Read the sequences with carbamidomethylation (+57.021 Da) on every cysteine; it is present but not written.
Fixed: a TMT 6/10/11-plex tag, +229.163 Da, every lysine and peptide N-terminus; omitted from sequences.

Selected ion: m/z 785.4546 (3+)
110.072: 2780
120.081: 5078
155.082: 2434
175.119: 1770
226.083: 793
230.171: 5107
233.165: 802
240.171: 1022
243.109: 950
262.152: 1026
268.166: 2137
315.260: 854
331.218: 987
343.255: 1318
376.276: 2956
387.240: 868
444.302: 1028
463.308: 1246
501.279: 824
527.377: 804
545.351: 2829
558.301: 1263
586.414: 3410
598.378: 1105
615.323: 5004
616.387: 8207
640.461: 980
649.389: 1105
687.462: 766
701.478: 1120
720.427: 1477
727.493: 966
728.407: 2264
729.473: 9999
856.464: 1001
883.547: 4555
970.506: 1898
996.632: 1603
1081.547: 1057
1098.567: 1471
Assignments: 175.119 y1 +R; 262.152 y2 +S; 501.279 y5 +PAA; 558.301 y6 +G; 615.323 y7 +G; 728.407 y8 +L; 856.464 y9 +Q; 970.506 y10 +N; 1098.567 y11 +Q; 331.218 b1 +T; 444.302 b2 +L; 545.351 b3 +T; 616.387 b4 +A; 729.473 b5 +L; 883.547 b7 +PG; 996.632 b8 +L; 1081.547 y11-17; 598.378 b4-18; 701.478 a5; 155.082 internal PG; 243.109 internal QN; 268.166 internal LPG; 120.081 Imm-F; 230.171 cleaved tag
Top candidate: TLTALPGLFLQNQLGGPAASR
Chance of being right: 99%
Modified residues: only the fixed ones
Elemental formula: C103[13C]4H177N28[15N]O30
Matched intensity: 75%
Backbone bonds with an ion: 16 of 20
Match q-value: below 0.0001
Neutral mass: 2353.342 Da

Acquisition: Sample: Mus musculus. The sample: material: skeletal muscle. Proteins were digested with trypsin. Acquisition instrument: Q Exactive HF.